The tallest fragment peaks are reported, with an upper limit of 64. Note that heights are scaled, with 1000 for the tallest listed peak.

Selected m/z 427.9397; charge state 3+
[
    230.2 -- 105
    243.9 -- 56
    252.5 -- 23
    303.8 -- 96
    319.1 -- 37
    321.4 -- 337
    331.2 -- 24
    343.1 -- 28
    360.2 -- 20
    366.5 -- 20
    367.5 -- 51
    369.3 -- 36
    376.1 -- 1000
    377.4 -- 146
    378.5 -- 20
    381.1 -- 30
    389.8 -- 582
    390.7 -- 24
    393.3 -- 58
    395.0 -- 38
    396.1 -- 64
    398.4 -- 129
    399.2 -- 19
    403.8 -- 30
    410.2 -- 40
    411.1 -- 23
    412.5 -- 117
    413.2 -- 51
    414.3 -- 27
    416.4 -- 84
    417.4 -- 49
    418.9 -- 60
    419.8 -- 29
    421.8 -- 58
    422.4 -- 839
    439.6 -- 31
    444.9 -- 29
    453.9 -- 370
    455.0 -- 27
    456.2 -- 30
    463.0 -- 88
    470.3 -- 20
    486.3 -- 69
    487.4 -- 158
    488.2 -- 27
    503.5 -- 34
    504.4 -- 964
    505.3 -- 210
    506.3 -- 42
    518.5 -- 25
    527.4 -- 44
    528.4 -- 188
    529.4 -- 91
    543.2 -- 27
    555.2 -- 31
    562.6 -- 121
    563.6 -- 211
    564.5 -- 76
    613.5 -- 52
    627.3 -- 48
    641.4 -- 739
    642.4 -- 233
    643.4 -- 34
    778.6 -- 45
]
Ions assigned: {"y2": 504.4, "y6(2+)": 470.3, "b3": 528.4, "b4(2+)": 321.4, "b5": 778.6, "b5(2+)": 389.8, "b6(2+)": 453.9, "y2-H2O": 486.3, "y2-NH3": 487.4, "y3 or b4": 641.4, "y2-NH3 13C": 488.2, "y2 13C": 505.3}
Peptide call: [+229.1629]-LANLHQK[+229.1629] (prob. 0.99)
PTMs: a TMT 6/10/11-plex tag on the N-terminus and a TMT 6/10/11-plex tag on K7
Matched intensity: 44%
Precursor neutral mass: 1280.797 Da

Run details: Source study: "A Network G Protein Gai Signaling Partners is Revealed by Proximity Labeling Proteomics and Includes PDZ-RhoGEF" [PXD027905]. Origin (species): Homo sapiens. The protease used was trypsin. Instrument and fragmentation method: Orbitrap Fusion, CID. Low-resolution MS/MS; allow 0.5 m/z on fragment masses.